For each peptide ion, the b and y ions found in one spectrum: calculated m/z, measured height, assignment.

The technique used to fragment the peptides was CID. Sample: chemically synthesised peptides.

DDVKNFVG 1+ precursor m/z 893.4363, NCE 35
<pre>
(330.130 0.03) b3+
(458.225 0.05) b4+
(564.314 0.11) y5+
(572.267 0.15) b5+
(663.382 0.54) y6+
(719.336 0.51) b6+
(778.409 0.09) y7+
(818.404 1.00) b7+
</pre>

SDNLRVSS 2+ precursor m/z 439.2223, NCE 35
<pre>
(193.082 0.19) y2+
(203.066 0.30) b2+
(292.150 0.12) y3+
(293.651 0.02) b5++
(317.109 0.11) b3+
(338.193 0.14) y6++
(343.185 0.05) b6++
(386.701 0.76) b7++
(395.706 0.07) y7++
(430.193 1.00) b4+
(448.251 0.46) y4+
(561.336 0.22) y5+
(586.294 0.31) b5+
(675.378 0.66) y6+
(685.363 0.53) b6+
(772.395 0.37) b7+
(790.405 0.02) y7+
</pre>

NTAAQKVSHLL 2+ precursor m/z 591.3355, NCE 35
<pre>
(216.098 0.20) b2+
(245.186 0.06) y2+
(287.135 0.10) b3+
(348.724 0.06) y6++
(357.201 0.06) b7++
(358.172 0.10) b4+
(382.245 0.08) y3+
(412.753 0.03) y7++
(448.272 0.05) y8++
(469.277 0.68) y4+
(483.790 0.30) y9++
(486.231 0.07) b5+
(525.788 1.00) b10++
(534.314 0.32) y10++
(568.345 0.28) y5+
(614.326 0.05) b6+
(696.440 0.19) y6+
(713.394 0.15) b7+
(800.426 0.14) b8+
(824.499 0.16) y7+
(895.536 0.30) y8+
(937.485 0.14) b9+
(966.573 0.23) y9+
</pre>